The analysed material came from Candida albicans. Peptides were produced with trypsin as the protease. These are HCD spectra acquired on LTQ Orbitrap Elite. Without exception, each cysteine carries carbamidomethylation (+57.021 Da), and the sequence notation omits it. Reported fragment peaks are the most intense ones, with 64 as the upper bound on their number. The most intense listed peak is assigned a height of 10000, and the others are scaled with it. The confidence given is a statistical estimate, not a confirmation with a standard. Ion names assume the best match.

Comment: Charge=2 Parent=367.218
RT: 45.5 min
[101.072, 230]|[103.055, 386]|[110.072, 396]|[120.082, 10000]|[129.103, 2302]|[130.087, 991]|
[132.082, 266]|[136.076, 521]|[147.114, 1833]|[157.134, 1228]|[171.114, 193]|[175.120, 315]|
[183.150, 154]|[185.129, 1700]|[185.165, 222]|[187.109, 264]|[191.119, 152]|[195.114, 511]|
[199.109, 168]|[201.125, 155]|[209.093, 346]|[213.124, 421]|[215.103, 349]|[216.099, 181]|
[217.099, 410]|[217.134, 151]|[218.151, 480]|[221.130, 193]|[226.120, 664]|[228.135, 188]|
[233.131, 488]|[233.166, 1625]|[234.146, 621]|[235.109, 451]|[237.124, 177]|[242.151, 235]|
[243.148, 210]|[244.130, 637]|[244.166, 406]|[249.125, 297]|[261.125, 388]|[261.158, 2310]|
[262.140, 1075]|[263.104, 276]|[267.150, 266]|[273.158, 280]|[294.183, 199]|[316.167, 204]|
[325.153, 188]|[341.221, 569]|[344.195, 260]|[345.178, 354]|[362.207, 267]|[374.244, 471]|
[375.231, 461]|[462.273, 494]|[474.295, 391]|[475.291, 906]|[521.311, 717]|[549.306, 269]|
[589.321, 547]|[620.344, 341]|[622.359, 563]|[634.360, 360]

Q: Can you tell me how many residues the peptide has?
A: A total of 7 residues.

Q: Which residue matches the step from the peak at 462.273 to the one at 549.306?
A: Gap: 87.033 | Match: serine (S) | Residue mass: 87.032

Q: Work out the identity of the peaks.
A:
147.114  y1
218.151  y2
462.273  y4
549.306  y5
620.344  y6
185.129  b2
129.103  y1-H2O
130.087  y1-NH3
201.125  y2-NH3
157.134  a2
244.166  a3
316.167  int. PFA
120.082  imm F

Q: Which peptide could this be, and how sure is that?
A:
- IASPFAK (fairly confident)

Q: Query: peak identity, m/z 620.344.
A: For m/z 620.344, the assignment is y6: the last 6 residues (ASPFAK), charge 1+.

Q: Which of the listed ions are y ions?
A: y1, y2, y4, y5 and y6.

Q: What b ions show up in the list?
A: b2.